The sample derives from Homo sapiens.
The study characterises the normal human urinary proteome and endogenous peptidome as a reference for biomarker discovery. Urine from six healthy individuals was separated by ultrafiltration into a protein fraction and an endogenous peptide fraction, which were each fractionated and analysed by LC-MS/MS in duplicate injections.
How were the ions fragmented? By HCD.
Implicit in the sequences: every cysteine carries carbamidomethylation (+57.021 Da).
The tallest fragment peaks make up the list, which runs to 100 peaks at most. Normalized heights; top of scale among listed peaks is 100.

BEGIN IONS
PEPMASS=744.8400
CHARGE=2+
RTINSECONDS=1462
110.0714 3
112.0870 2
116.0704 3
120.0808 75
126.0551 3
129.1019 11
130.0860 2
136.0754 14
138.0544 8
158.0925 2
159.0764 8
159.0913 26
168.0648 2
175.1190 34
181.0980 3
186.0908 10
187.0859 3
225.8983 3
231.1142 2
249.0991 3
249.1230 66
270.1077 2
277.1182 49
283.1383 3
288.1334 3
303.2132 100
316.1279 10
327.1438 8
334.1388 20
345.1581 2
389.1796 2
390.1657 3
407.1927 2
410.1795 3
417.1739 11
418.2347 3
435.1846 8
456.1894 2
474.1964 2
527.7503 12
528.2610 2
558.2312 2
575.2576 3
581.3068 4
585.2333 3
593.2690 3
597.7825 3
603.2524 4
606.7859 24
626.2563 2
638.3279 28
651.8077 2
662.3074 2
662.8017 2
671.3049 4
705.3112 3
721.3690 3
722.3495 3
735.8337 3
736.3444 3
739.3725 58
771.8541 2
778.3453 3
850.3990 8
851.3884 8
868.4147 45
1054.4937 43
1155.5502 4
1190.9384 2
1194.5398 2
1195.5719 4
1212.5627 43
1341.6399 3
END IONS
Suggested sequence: FEGTWETGYDKR, probability 99%
Matched intensity: 87%
Source protein: Adhesion G protein-coupled receptor L1 (ADGRL1, O94910)
Protein positions: 302-313
Organism: Homo sapiens
Observed mass: 1487.665 Da
Residues the ladder does not order: Y9-D10
Fragment assignments: 175.1190 [y1 +R], 303.2132 [y2 +K], 581.3068 [y4 +YD], 638.3279 [y5 +G], 739.3725 [y6 +T], 868.4147 [y7 +E], 1054.4937 [y8 +W], 527.7503 [y8^2], 1155.5502 [y9 +T], 1212.5627 [y10 +G], 606.7859 [y10^2], 671.3049 [y11^2 +E], 277.1182 [b2 +FE], 334.1388 [b3 +G], 435.1846 [b4 +T], 158.0925 [y1-NH3], 721.3690 [y6-H2O], 722.3495 [y6-NH3], 850.3990 [y7-H2O], 851.3884 [y7-NH3], 1194.5398 [y10-H2O], 597.7825 [y10-H2O^2], 662.3074 [y11-H2O^2], 316.1279 [b3-H2O], 417.1739 [b4-H2O], 603.2524 [b5-H2O], 249.1230 [a2], 407.1927 [a4], 735.8337 [p-H2O^2], 159.0764 [internal GT], 288.1334 [internal TW], 327.1438 [internal GTW-H2O], 345.1581 [internal GTW], 474.1964 [internal EGTW], 112.0870 [immonium R-NH3], 120.0808 [immonium F], 136.0754 [immonium Y], 159.0913 [immonium W]